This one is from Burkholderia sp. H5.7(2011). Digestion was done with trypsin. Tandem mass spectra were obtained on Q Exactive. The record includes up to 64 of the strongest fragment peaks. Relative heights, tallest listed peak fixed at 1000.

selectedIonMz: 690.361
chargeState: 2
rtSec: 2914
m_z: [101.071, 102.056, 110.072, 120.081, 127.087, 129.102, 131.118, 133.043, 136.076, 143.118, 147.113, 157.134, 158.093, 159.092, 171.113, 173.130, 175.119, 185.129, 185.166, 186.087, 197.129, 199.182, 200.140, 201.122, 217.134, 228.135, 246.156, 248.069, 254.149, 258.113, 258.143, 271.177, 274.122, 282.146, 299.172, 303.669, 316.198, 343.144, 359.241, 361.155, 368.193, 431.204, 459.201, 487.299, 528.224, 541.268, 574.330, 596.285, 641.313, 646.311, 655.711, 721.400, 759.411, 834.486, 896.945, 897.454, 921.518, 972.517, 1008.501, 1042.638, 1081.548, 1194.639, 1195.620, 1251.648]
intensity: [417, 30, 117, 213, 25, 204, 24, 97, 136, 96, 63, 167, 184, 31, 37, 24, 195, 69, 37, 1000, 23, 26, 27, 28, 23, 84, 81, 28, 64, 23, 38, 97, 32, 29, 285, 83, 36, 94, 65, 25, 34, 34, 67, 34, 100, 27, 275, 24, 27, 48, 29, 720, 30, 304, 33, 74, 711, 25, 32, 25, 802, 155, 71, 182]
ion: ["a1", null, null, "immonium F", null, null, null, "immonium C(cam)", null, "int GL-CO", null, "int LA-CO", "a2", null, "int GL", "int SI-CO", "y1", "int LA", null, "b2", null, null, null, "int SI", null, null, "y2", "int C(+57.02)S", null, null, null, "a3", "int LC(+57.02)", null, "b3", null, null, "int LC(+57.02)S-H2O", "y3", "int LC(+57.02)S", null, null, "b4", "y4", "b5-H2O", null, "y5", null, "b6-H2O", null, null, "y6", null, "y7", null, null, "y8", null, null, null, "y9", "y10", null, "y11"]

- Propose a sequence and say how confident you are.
  (+57.02)-AGLC(+57.02)SIFSQLAR
Match confidence: good, 85%
Competing matches: something unlisted [speculative, 15%]